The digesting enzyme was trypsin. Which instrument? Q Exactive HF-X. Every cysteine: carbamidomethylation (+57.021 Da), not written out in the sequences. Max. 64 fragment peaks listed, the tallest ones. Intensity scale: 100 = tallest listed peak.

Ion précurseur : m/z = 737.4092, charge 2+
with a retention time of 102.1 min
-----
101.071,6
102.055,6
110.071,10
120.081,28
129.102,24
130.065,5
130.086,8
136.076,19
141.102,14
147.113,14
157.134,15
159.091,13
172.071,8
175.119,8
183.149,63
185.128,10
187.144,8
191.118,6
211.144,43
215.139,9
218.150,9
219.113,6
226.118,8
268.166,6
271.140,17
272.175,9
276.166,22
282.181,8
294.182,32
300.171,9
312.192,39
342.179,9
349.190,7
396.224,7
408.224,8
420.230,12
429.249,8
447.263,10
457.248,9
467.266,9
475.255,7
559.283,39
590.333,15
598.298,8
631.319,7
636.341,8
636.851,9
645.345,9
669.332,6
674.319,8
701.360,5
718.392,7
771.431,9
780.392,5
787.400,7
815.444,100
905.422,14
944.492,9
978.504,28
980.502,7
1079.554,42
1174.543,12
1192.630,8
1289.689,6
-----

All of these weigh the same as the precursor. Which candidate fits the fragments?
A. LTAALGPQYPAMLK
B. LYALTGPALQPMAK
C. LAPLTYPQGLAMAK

C. b and y ion matches: 2 for A, 3 for B and 15 for C.

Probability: 99%
Peak assignments: 101.071: Q immonium, 129.102: y1-H2O, 130.086: y1-NH3, 136.076: Y immonium, 147.113: y1, 157.134: a2, 185.128: b2, 218.150: y2, 282.181: b3, 294.182: internal-PLT-H2O, 312.192: internal-PLT, 349.190: y3, 396.224: internal-PQGL, 408.224: y8^2, 420.230: y4, 475.255: internal-PLTY, 590.333: y6, 598.298: internal-PQGLAM, 636.341: y12-H2O^2, 645.345: y12^2, 701.360: y7-NH3, 718.392: y7, 815.444: y8, 978.504: y9, 1079.554: y10, 1192.630: y11, 1289.689: y12